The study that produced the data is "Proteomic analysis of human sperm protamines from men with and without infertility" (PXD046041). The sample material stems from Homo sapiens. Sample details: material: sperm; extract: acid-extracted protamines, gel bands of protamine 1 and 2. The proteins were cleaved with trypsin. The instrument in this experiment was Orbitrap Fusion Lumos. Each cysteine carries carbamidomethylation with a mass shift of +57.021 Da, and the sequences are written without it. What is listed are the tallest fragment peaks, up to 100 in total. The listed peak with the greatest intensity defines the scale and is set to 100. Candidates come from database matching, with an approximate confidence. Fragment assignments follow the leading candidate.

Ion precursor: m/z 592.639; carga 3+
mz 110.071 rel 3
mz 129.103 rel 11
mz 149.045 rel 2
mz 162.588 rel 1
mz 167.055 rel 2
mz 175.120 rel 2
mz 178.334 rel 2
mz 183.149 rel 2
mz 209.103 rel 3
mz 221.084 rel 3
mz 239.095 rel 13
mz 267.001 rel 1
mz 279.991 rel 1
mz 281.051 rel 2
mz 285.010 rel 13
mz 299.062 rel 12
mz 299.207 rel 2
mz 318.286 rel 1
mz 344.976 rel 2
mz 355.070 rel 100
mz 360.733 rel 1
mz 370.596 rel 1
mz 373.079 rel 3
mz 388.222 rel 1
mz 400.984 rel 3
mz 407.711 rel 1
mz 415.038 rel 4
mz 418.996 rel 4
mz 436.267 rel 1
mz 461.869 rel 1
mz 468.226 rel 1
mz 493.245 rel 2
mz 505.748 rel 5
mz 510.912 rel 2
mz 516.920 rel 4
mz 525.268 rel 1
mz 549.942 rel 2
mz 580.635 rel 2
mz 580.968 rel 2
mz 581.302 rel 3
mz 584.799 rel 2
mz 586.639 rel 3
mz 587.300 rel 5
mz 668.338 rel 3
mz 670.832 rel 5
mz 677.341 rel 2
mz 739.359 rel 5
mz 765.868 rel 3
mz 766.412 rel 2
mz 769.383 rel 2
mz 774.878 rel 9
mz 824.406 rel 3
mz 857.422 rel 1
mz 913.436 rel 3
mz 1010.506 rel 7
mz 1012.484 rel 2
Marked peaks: 175.120: y1 +R; 581.302: y5; 668.338: y6 +S; 769.383: y7 +T; 913.436: y9 +GS; 1010.506: y10 +P; 505.748: y10++; 670.832: y13++ +SDK; 739.359: y14++ +H; 774.878: y15++ +A; 516.920: y15+++; 824.406: y16++ +V; 549.942: y16+++; 299.207: b3 +KVA; 436.267: b4 +H; 766.412: b7 +SDK; 765.868: y15-H2O++; 586.639: precursor-H2O+++; 110.071: Imm-H
Best match: KVAHSDKPGSTSTASFR (very high, 99%)
Modifications: none
Calculated mass: 1774.8962 Da
Bond coverage: 10 of 16
Residues whose order the peaks leave open: S5-K7, G9-S10, T13-F16